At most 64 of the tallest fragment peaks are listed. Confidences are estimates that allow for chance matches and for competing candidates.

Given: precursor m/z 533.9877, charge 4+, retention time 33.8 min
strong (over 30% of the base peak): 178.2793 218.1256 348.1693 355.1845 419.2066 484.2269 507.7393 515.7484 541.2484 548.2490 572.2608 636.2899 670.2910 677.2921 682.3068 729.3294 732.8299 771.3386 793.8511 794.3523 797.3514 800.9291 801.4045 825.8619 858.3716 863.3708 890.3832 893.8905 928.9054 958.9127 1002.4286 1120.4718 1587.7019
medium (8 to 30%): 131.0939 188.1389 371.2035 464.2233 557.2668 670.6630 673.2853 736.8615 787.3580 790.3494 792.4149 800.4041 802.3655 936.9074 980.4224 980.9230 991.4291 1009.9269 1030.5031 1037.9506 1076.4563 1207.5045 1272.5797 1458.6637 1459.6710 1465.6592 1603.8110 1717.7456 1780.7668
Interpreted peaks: 371.2035 [y(3)+] | 557.2668 [y(5)+] | 787.3580 [y(7)+] | 131.0939 [z(1)+] | 218.1256 [z(2)+] | 355.1845 [z(3)+] | 484.2269 [z(4)+] | 541.2484 [z(5)+] | 670.2910 [z(6)+] | 771.3386 [z(7)+] | 464.2233 [z(8)++] | 507.7393 [z(9)++] | 572.2608 [z(10)++] | 636.2899 [z(11)++] | 729.3294 [z(12)++] | 793.8511 [z(13)++] | 858.3716 [z(14)++] | 893.8905 [z(15)++] | 673.2853 [z(17)+++] | 188.1389 [c(2)+] | 348.1693 [c(3)+] | 419.2066 [c(4)+] | 548.2490 [c(5)+] | 677.2921 [c(6)+] | 863.3708 [c(7)+] | 991.4291 [c(8)+] | 1120.4718 [c(9)+] | 1207.5045 [c(10)+] | 682.3068 [c(11)++] | 732.8299 [c(12)++] | 797.3514 [c(13)++] | 825.8619 [c(14)++] | 890.3832 [c(15)++] | 958.9127 [c(16)++] | 1002.4286 [c(17)++] | 1272.5797 [z(11)+H+] | 1458.6637 [z(12)+H+] | 1587.7019 [z(13)+H+] | 794.3523 [z(13)++ isotope] | 1459.6710 [z(12)+H+ isotope]
Suggested sequence: VAC[Carbamidomethyl]AEEWQESRTEGEHSK
P(correct): 99%
Other candidates: none found
Formula: C87H133N27O34S
Theoretical neutral mass: 2131.9229 Da
Explained intensity: 80%
Cleavages seen: 17 of 17
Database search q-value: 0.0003
Protein: TIP41-like protein (Tiprl, Q8BH58)
Position in protein: 85-102
Organism: Mus musculus

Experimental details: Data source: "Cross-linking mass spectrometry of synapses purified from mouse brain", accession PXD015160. The sample originates from Mus musculus. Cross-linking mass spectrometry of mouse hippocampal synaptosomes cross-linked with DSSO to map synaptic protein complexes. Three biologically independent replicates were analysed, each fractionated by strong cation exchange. Sample details: material: hippocampal synaptosomes; treatment: DSSO cross-linking. The digest was prepared with trypsin. The fragmentation method was ETD, and the measurements were made on LTQ Orbitrap.